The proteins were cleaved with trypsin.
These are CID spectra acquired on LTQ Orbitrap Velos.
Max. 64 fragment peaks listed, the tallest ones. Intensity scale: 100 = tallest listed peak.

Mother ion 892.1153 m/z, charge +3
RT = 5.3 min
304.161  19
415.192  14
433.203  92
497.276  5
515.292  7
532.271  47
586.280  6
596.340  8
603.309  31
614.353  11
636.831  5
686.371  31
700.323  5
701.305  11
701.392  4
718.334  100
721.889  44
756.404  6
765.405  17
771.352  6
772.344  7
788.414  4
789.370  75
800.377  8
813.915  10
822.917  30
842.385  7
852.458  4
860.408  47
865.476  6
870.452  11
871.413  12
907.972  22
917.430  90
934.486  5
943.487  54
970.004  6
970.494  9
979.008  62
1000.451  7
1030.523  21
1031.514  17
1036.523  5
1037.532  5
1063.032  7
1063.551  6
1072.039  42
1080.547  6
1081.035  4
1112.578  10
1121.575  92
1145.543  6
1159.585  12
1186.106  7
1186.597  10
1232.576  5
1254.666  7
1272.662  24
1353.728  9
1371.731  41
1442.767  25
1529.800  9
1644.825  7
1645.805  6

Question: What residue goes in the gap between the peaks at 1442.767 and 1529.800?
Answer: The distance between the peaks is 87.033, which fits the residue mass of serine (S), 87.032.

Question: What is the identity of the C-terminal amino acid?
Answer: Arginine [R].

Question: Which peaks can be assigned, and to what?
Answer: y6 718.33, y3 433.20, y9 917.43, y7 789.37, y4 532.27, y8 860.41, b14 1371.73, y5 603.31, b15 1442.77, b13 1272.66, y2 304.16, y3-H2O 415.19, b12 1159.59, b7 614.35, y6-NH3 701.31, b14-H2O 1353.73, b16 1529.80, b7-H2O 596.34, b17 1644.83, b13-H2O 1254.67, y7-NH3 772.34, y5-NH3 586.28, y7-H2O 771.35, y11 1145.54, y6-H2O 700.32, b6-H2O 497.28, y12 1232.58, b9 788.41

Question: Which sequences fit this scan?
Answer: ATGATIVSSLEEIVASDLGAADAVEER
Estimated probability: 0.99
Close rivals: none close

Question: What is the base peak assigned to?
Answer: m/z 718.334 = y6; the last 6 residues (DAVEER), charge 1+.